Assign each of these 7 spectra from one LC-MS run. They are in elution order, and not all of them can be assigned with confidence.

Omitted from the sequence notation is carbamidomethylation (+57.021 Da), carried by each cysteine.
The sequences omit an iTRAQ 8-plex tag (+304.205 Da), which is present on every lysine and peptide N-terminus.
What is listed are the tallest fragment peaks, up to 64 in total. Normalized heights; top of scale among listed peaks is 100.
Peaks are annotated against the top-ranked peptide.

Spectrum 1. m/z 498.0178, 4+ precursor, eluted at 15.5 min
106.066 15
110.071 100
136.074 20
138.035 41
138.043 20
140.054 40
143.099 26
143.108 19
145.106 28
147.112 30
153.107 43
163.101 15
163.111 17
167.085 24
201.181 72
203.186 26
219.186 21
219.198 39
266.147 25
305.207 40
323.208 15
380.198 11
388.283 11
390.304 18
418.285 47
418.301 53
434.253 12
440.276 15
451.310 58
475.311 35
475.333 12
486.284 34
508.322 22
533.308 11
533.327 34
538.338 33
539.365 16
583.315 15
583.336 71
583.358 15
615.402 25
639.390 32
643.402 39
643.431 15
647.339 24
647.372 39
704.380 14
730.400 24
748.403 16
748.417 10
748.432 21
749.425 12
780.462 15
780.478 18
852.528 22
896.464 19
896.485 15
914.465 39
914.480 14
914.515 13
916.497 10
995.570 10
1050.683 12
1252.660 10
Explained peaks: -
Proposed sequence: none found
Measured neutral mass: 1988.042 Da

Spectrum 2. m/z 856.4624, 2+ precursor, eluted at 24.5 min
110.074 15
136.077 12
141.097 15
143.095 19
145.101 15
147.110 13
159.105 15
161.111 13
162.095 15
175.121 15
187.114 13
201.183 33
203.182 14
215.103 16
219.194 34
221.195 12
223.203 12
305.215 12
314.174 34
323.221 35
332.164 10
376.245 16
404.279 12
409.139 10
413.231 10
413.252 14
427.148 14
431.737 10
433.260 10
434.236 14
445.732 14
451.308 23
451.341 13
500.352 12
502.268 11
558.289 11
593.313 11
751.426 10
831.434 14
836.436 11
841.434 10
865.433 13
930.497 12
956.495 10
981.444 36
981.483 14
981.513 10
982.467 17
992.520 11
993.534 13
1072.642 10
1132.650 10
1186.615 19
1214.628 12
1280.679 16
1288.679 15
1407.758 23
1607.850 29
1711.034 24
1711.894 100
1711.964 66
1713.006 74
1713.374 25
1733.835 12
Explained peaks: -
Proposed sequence: unassigned
Measured neutral mass: 1710.910 Da

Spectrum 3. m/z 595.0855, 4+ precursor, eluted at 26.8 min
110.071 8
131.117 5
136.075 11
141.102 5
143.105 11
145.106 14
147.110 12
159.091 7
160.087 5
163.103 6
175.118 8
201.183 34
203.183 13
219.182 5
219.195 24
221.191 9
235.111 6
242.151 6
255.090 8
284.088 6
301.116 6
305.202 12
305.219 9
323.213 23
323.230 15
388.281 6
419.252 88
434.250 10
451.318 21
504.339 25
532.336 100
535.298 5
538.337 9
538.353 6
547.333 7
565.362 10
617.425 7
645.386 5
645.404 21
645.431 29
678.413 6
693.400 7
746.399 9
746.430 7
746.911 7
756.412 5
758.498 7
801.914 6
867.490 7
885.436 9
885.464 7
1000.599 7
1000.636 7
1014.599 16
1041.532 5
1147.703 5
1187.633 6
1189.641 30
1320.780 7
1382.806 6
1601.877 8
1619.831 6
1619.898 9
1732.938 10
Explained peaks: -
Proposed sequence: no reliable match
Measured neutral mass: 2376.313 Da

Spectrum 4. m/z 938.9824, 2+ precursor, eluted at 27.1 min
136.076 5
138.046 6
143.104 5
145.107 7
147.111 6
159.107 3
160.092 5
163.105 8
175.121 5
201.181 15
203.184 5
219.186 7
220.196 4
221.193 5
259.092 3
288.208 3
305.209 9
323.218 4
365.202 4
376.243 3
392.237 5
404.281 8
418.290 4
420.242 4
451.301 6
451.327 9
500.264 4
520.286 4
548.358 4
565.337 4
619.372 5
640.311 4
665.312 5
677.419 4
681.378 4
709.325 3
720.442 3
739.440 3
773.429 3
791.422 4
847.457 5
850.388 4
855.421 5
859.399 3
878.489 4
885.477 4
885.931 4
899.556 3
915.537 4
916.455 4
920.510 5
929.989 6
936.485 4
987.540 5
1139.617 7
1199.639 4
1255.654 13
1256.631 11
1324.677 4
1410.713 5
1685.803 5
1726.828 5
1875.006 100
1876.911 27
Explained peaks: -
Proposed sequence: no peptide assigned
Measured neutral mass: 1875.950 Da

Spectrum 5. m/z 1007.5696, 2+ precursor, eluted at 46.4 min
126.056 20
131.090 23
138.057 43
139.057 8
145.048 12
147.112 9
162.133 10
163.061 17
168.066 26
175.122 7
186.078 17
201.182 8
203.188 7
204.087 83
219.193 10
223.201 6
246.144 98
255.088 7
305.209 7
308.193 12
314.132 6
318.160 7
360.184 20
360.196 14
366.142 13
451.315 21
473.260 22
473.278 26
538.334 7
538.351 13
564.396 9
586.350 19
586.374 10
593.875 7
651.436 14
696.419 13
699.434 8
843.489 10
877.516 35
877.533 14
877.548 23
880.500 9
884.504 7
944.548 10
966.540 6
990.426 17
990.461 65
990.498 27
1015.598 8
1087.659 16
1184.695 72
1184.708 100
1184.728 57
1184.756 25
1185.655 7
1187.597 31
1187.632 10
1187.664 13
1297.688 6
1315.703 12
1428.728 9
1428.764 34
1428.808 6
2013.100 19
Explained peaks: -
Proposed sequence: no peptide assigned
Measured neutral mass: 2013.125 Da

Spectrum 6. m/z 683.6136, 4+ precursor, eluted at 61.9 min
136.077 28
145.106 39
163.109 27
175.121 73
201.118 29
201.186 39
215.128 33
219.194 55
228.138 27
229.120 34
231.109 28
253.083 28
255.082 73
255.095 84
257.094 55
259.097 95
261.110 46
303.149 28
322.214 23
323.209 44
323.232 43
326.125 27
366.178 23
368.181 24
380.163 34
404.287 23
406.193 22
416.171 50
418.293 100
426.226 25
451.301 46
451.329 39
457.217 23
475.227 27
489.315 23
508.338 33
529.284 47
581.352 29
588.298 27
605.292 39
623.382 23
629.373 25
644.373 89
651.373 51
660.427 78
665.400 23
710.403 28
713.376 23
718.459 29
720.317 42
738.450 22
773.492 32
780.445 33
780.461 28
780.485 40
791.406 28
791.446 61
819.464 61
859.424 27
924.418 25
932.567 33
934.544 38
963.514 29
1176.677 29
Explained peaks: y1 +R at 175.121, y6 at 644.373, y7 +F at 791.446, y15 2+ at 791.406, b1 +L at 418.293, b2 +Y at 581.352, b4 +QA at 780.461, imm. Y at 136.077
Proposed sequence: LYQAVEAASGLGSEFLFPSTLAR
Confidence: more likely than not, 80%
Other candidates: none of these, less likely, 20%
Measured neutral mass: 2730.425 Da

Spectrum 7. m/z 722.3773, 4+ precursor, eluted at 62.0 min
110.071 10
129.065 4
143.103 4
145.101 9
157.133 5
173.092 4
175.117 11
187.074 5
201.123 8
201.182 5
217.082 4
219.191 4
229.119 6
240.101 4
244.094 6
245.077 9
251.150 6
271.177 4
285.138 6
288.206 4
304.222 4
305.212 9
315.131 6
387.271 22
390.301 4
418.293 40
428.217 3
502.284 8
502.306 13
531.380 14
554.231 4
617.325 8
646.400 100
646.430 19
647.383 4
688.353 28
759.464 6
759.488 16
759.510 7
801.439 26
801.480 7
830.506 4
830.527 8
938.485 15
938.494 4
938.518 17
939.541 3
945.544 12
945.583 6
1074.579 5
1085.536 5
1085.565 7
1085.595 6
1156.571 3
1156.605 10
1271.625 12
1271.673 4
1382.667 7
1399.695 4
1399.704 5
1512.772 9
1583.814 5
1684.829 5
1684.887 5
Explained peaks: -
Proposed sequence: no reliable match
Measured neutral mass: 2885.480 Da

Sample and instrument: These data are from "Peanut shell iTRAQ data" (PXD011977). The biological material was derived from Arachis hypogaea. Conditions of this sample: run type: fraction series; material: shell; extract: high-pH reversed-phase peptide fraction; itraq channels: mixed treatment conditions. Proteins were proteolysed with trypsin. The data come from TripleTOF 5600.